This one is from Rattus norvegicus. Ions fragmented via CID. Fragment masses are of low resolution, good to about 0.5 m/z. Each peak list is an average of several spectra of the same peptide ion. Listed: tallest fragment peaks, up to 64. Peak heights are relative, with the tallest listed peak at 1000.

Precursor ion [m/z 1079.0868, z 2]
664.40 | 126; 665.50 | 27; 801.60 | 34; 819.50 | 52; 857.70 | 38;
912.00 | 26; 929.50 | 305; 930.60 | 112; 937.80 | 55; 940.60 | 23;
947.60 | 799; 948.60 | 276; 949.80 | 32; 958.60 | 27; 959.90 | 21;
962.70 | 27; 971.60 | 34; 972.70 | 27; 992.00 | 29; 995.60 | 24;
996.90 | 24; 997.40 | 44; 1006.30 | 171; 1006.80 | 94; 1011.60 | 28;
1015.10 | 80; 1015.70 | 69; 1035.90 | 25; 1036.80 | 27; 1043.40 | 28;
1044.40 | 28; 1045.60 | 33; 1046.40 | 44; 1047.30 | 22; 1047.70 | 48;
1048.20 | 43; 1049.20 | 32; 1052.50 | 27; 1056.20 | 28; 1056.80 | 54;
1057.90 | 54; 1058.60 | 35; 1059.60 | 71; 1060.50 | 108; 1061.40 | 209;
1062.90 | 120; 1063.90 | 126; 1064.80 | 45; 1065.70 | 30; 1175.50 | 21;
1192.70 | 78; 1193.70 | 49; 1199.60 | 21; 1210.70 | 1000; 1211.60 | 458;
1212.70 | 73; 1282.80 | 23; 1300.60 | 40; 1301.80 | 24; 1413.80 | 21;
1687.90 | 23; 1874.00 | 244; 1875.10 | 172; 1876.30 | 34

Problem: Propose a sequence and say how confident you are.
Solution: SKSQLSLLTHDPPLAVADHK - 0.99

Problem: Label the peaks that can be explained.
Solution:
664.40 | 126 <none>; 665.50 | 27 <none>; 801.60 | 34 <none>; 819.50 | 52 <none>; 857.70 | 38 <b8+>;
912.00 | 26 <none>; 929.50 | 305 <y9-H2O+>; 930.60 | 112 <none>; 937.80 | 55 <none>; 940.60 | 23 <b9-H2O+>;
947.60 | 799 <y9+>; 948.60 | 276 <y9+ 13C>; 949.80 | 32 <none>; 958.60 | 27 <b9+>; 959.90 | 21 <none>;
962.70 | 27 <none>; 971.60 | 34 <y18++>; 972.70 | 27 <none>; 992.00 | 29 <none>; 995.60 | 24 <none>;
996.90 | 24 <none>; 997.40 | 44 <none>; 1006.30 | 171 <b19++>; 1006.80 | 94 <none>; 1011.60 | 28 <none>;
1015.10 | 80 <none>; 1015.70 | 69 <none>; 1035.90 | 25 <none>; 1036.80 | 27 <none>; 1043.40 | 28 <none>;
1044.40 | 28 <none>; 1045.60 | 33 <y10-NH3+>; 1046.40 | 44 <none>; 1047.30 | 22 <none>; 1047.70 | 48 <none>;
1048.20 | 43 <none>; 1049.20 | 32 <none>; 1052.50 | 27 <none>; 1056.20 | 28 <none>; 1056.80 | 54 <none>;
1057.90 | 54 <none>; 1058.60 | 35 <none>; 1059.60 | 71 <none>; 1060.50 | 108 <none>; 1061.40 | 209 <none>;
1062.90 | 120 <y10+>; 1063.90 | 126 <none>; 1064.80 | 45 <none>; 1065.70 | 30 <none>; 1175.50 | 21 <none>;
1192.70 | 78 <b11-H2O+>; 1193.70 | 49 <none>; 1199.60 | 21 <y11+>; 1210.70 | 1000 <b11+>; 1211.60 | 458 <b11+ 13C>;
1212.70 | 73 <none>; 1282.80 | 23 <y12-H2O+>; 1300.60 | 40 <y12+>; 1301.80 | 24 <none>; 1413.80 | 21 <y13+>;
1687.90 | 23 <b16+>; 1874.00 | 244 <b18+>; 1875.10 | 172 <b18+ 13C>; 1876.30 | 34 <none>